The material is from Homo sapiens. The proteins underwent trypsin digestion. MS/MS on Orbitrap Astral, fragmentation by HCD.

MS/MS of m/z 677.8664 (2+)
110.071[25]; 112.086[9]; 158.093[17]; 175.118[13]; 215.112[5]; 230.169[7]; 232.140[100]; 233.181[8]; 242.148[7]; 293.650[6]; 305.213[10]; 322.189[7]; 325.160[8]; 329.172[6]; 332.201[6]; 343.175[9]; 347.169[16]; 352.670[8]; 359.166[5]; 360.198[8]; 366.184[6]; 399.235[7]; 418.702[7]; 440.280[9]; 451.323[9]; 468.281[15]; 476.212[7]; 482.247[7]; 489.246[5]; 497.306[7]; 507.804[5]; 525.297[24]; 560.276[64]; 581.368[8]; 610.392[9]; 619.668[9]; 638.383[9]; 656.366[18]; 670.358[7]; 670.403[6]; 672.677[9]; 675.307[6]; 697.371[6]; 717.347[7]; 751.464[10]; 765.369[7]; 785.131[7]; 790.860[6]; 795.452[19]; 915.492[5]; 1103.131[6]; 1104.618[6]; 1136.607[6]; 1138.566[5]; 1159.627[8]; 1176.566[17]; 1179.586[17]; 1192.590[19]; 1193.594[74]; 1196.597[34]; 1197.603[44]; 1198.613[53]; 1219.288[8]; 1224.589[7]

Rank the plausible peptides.
(tmtpro)-GYILQEDGR
Match confidence: 0.98

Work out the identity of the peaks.
175.12 = y(1), 232.14 = y(2), 347.17 = y(3), 476.21 = y(4), 717.35 = y(6), 525.30 = b(2), 638.38 = b(3), 751.46 = b(4), 158.09 = y(1)-NH3, 215.11 = y(2)-NH3, 497.31 = a(2), 610.39 = a(3), 112.09 = Imm-R-NH3, 305.21 = tag ion

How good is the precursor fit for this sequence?
Against the calculated m/z of 677.8679, the error is -2.3 ppm.

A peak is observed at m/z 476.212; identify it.
The annotation at m/z 476.212 is y(4), which stands for the last 4 residues (EDGR), charge 1+.

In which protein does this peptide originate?
Fibrillin-1 (FBN1, P35555), residues 2473 to 2481.

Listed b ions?
b2, b3 and b4.